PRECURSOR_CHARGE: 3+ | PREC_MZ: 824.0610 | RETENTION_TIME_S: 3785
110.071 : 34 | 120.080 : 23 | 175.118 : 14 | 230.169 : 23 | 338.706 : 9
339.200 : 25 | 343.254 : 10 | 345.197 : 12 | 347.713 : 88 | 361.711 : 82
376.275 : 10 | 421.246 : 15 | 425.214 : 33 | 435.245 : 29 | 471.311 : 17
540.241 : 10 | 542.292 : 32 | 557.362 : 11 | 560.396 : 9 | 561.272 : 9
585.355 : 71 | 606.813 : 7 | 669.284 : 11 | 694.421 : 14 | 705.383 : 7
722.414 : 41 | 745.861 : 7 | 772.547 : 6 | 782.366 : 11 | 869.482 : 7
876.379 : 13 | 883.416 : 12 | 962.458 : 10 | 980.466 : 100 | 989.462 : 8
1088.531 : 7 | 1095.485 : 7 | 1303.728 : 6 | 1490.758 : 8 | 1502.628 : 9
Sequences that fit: {"[TMT6plex]-IQNHFVDEYDPTIEDSYR": 0.99}
Monoisotopic mass: 2469.1651 Da
Bonds covered: 16 of 17
Observed mass: 2469.161 Da
Residues whose order the peaks leave open: S16-Y17
Fragment assignments:
  175.118 y1
  425.214 y3
  540.241 y4
  669.284 y5
  782.366 y6
  883.416 y7
  980.466 y8
  1095.485 y9
  1502.628 y12
  343.254 b1
  471.311 b2
  585.355 b3
  722.414 b4
  361.711 b4++
  869.482 b5
  435.245 b5++
  542.292 b7++
  606.813 b8++
  745.861 b10++
  962.458 y8-H2O
  705.383 b4-NH3
  557.362 a3
  694.421 a4
  110.071 imm H
  120.080 imm F
  230.169 cleaved tag

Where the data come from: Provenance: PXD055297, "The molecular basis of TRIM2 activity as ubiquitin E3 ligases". Species in the dataset: Homo sapiens and Mus musculus. Conditions of this sample: method: TMT isobaric labelling, high pH reversed-phase fractionation, nanoLC-MS/MS DDA; fraction: fraction 7. Protease: trypsin. Fragmentation was carried out by HCD.